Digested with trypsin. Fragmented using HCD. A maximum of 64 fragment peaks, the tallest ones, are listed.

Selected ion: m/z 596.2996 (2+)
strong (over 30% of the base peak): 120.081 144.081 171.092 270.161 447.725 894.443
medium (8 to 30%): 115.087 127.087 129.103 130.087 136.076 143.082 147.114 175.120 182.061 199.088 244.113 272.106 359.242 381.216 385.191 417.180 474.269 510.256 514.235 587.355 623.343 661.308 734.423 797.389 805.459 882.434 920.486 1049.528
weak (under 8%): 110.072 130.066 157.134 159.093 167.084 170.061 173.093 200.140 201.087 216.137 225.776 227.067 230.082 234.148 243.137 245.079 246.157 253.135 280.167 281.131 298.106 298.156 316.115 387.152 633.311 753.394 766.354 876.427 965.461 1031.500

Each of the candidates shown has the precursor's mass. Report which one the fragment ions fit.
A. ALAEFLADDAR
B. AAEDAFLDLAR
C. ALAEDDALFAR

Result: B, AAEDAFLDLAR. Matches among the b and y ions: 2 for A, 11 for B and 2 for C.

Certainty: 90%
Ions assigned: {"120.081": "Imm-F", "734.423": "y6", "143.082": "b2", "920.486": "y8", "115.087": "a2", "805.459": "y7", "587.355": "y5", "474.269": "y4", "175.120": "y1", "359.242": "y3", "1049.528": "y9", "316.115": "int(AED)", "246.157": "y2", "387.152": "b4", "298.106": "int(AED-H2O)"}